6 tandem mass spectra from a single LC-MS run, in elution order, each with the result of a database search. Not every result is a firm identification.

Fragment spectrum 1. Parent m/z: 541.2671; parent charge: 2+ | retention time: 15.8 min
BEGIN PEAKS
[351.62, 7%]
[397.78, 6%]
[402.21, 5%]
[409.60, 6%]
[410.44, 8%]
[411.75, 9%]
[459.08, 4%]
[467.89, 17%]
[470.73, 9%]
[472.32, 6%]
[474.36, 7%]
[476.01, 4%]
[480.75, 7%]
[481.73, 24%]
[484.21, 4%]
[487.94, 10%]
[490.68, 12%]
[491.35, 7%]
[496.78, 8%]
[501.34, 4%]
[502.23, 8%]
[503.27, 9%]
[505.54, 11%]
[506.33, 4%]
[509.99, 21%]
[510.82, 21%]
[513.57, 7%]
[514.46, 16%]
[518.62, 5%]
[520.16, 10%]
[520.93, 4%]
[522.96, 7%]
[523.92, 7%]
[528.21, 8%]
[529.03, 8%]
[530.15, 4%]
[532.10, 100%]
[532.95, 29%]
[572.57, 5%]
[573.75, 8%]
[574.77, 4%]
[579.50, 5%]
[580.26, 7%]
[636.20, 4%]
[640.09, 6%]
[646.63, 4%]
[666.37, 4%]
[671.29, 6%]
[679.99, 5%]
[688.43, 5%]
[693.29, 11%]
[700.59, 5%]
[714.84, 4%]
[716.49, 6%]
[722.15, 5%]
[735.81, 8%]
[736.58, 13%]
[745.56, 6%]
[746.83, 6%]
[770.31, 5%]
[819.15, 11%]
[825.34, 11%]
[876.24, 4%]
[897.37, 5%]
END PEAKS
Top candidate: no peptide assigned

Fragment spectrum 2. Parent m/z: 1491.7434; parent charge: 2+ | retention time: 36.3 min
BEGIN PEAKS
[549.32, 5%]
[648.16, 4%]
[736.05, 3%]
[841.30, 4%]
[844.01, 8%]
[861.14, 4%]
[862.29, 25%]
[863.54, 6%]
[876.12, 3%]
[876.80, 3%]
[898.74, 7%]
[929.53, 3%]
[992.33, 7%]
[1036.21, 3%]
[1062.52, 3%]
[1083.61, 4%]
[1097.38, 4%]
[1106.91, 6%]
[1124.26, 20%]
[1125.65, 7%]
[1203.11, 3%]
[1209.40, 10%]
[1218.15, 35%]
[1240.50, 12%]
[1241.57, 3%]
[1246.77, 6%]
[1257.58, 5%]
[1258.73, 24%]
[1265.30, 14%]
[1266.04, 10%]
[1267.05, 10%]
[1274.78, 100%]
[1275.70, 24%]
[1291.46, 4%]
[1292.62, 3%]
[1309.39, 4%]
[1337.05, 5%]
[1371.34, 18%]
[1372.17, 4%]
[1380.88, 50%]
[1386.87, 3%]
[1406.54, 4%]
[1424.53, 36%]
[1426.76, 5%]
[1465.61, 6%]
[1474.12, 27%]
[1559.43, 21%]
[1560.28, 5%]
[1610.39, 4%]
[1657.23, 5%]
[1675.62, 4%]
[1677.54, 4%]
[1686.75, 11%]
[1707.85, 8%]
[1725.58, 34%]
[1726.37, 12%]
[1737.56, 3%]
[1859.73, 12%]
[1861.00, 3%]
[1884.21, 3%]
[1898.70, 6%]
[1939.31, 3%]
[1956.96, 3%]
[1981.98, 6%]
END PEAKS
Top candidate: no reliable match

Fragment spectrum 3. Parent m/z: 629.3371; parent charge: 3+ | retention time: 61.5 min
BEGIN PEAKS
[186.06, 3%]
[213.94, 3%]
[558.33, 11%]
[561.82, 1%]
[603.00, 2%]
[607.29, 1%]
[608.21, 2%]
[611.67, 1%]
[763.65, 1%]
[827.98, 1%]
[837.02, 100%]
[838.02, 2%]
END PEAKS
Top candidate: unidentified

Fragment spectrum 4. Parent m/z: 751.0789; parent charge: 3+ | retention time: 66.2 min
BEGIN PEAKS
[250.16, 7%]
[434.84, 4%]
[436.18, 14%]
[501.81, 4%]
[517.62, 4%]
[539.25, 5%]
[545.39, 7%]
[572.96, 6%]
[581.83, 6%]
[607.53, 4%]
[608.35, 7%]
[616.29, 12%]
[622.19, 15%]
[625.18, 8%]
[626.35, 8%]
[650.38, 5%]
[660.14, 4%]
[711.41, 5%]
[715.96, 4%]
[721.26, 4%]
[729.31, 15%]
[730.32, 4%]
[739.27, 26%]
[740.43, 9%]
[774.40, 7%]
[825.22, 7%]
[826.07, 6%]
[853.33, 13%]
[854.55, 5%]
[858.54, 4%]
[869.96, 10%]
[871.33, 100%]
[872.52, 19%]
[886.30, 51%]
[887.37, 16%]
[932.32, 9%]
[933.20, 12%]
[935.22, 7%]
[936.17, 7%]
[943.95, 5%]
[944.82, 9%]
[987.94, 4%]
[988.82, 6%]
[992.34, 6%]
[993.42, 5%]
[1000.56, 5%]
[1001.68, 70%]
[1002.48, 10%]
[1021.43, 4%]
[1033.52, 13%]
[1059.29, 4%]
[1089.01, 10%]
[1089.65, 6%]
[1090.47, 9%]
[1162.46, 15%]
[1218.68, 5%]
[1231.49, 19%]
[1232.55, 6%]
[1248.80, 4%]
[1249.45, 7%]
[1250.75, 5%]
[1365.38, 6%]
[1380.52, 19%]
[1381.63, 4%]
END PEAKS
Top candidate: unidentified

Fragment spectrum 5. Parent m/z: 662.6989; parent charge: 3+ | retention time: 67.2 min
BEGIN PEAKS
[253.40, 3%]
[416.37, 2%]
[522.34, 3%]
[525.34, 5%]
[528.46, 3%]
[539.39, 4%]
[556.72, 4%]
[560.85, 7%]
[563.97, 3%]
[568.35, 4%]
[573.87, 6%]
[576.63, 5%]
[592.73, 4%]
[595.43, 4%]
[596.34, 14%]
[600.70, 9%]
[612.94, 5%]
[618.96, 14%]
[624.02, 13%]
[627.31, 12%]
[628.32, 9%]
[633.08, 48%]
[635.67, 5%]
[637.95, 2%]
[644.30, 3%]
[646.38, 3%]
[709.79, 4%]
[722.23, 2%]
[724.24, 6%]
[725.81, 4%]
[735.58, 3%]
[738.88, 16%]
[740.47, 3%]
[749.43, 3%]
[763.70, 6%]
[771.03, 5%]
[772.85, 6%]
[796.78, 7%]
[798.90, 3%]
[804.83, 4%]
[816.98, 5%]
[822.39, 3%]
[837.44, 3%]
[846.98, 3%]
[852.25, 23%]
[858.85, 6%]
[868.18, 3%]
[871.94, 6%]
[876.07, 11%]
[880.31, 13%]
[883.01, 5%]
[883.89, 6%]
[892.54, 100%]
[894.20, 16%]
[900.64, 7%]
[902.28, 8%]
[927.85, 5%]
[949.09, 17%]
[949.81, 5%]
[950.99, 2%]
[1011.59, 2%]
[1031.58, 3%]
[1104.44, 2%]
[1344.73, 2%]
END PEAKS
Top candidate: unidentified

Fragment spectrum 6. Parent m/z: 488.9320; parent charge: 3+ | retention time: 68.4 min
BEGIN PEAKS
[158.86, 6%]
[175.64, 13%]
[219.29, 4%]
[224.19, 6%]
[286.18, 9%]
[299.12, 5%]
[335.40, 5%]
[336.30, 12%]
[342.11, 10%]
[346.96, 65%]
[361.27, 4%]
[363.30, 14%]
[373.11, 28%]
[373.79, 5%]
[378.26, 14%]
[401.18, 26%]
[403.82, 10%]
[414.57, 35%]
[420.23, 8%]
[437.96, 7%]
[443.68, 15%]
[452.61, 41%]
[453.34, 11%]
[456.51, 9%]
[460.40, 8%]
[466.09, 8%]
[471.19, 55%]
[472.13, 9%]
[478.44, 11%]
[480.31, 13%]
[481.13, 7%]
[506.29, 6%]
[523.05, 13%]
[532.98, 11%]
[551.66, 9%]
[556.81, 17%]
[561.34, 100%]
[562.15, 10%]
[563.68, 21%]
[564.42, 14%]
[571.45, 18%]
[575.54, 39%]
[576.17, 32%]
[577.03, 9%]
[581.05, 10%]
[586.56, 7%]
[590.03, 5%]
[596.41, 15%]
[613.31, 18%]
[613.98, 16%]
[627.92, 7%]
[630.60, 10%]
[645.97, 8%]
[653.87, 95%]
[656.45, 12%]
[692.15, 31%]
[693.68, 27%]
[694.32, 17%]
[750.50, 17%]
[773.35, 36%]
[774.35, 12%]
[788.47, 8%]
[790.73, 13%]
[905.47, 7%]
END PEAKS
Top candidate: SAPHLPGLMC(+57.02)LLR
Estimated confidence: moderate, 70%
Competing matches: none of these (very weak, 30%)
Fragment assignments:
BEGIN PEAKS
[158.86, 6%] <b2>
[175.64, 13%] <none>
[219.29, 4%] <none>
[224.19, 6%] <none>
[286.18, 9%] <none>
[299.12, 5%] <none>
[335.40, 5%] <none>
[336.30, 12%] <none>
[342.11, 10%] <none>
[346.96, 65%] <y5(2+)>
[361.27, 4%] <none>
[363.30, 14%] <none>
[373.11, 28%] <none>
[373.79, 5%] <none>
[378.26, 14%] <b8-H2O(2+)>
[401.18, 26%] <y3>
[403.82, 10%] <none>
[414.57, 35%] <none>
[420.23, 8%] <none>
[437.96, 7%] <none>
[443.68, 15%] <b9-H2O(2+)>
[452.61, 41%] <b9(2+)>
[453.34, 11%] <none>
[456.51, 9%] <none>
[460.40, 8%] <none>
[466.09, 8%] <none>
[471.19, 55%] <none>
[472.13, 9%] <none>
[478.44, 11%] <none>
[480.31, 13%] <y8(2+)>
[481.13, 7%] <none>
[506.29, 6%] <b5>
[523.05, 13%] <none>
[532.98, 11%] <b10(2+)>
[551.66, 9%] <none>
[556.81, 17%] <none>
[561.34, 100%] <y4>
[562.15, 10%] <y4 isotope>
[563.68, 21%] <none>
[564.42, 14%] <none>
[571.45, 18%] <none>
[575.54, 39%] <none>
[576.17, 32%] <none>
[577.03, 9%] <none>
[581.05, 10%] <none>
[586.56, 7%] <none>
[590.03, 5%] <none>
[596.41, 15%] <none>
[613.31, 18%] <none>
[613.98, 16%] <none>
[627.92, 7%] <none>
[630.60, 10%] <none>
[645.97, 8%] <b12(2+)>
[653.87, 95%] <y11(2+)>
[656.45, 12%] <none>
[692.15, 31%] <y5>
[693.68, 27%] <none>
[694.32, 17%] <none>
[750.50, 17%] <none>
[773.35, 36%] <b8>
[774.35, 12%] <b8 isotope>
[788.47, 8%] <none>
[790.73, 13%] <none>
[905.47, 7%] <none>
END PEAKS

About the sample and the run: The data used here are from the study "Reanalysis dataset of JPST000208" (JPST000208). Organism: Homo sapiens. The sample: material: cultured cells; health: colorectal cancer; mixed cell lines: SW480 (non-metastatic) and SW620 (metastatic). Proteins were subjected to digestion with trypsin. Tandem mass spectra were obtained on LTQ Orbitrap Velos. Fragment m/z values are accurate only to about 0.5.